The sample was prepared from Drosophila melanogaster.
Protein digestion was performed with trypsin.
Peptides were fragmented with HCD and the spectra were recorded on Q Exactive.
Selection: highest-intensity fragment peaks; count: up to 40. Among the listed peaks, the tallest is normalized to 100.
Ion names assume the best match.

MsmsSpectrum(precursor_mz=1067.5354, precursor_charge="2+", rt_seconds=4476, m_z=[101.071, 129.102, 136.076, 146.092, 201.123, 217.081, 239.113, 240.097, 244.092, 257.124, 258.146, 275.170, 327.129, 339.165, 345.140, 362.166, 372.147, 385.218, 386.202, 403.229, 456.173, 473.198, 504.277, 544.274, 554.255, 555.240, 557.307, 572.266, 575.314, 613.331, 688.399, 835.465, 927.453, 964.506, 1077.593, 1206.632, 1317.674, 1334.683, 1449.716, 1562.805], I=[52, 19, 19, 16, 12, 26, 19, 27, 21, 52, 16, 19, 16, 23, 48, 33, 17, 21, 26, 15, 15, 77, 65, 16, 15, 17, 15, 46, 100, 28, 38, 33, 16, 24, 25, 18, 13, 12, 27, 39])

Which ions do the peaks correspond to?
275.170: y2 | 403.229: y3 | 504.277: y4 | 575.314: y5 | 688.399: y6 | 835.465: y7 | 964.506: y8 | 1077.593: y9 | 1206.632: y10 | 1334.683: y11 | 1449.716: y12 | 1562.805: y13 | 217.081: b2 | 345.140: b3 | 473.198: b4 | 572.266: b5 | 129.102: y1-18 | 258.146: y2-17 | 385.218: y3-18 | 386.202: y3-17 | 557.307: y5-18 | 1317.674: y11-17 | 327.129: b3-18 | 456.173: b4-17 | 554.255: b5-18 | 555.240: b5-17 | 544.274: a5 | 244.092: internal DQ | 257.124: internal QQ | 372.147: internal DQQ | 101.071: Imm-Q

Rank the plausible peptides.
1) TDQQVLDQELEFIATQQK: high, 99%

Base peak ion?
The ion y5 accounts for m/z 575.314: the last 5 residues (ATQQK), charge 1+.

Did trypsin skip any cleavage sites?
There are none.

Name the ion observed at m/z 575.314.
m/z 575.314 is labelled y5, which refers to the last 5 residues (ATQQK), charge 1+.

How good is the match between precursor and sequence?
The theoretical m/z is 1067.5368, which gives an error of -1.3 ppm.